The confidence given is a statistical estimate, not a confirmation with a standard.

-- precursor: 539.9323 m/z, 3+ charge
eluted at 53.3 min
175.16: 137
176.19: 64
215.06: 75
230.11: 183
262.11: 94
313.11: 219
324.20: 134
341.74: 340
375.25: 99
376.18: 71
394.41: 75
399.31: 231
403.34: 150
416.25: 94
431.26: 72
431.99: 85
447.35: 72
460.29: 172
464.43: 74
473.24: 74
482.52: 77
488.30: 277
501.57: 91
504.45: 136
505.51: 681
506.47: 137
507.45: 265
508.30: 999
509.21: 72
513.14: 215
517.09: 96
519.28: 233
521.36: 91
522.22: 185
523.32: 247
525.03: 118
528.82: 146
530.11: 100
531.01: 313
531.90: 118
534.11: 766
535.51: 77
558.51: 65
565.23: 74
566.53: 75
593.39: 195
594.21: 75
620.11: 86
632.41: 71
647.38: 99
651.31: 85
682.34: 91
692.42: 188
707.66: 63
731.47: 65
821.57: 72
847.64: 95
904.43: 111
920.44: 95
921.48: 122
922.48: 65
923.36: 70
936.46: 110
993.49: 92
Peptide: [+229.1629]-AYEVEDGHGQQR
Assignment confidence: secure, 99%
Chemical formula: C65[13C]4H105N20[15N]O24
Calculated monoisotopic mass: 1616.7746 Da
Cleavages seen: 9 of 11
Source protein: Adenylate cyclase type 7 (ADCY7, P51828)
Measured neutral mass: 1616.775 Da
Peak labels:
mz,ion
175.16,y1
341.74,y6^2
399.31,y7^2
431.26,y3
464.43,b2
488.30,y4
504.45,y9-H2O^2
513.14,y9^2
534.11,prec-H2O^3
565.23,a3
593.39,b3
594.21,b3+i
682.34,y6
692.42,b4
821.57,b5
936.46,b6
993.49,b7

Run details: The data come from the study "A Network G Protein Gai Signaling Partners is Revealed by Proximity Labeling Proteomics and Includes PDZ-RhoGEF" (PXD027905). organism=Homo sapiens. The protease here was trypsin. Mass spectrometer Orbitrap Fusion, fragmentation CID. Fragment m/z values are accurate only to about 0.5.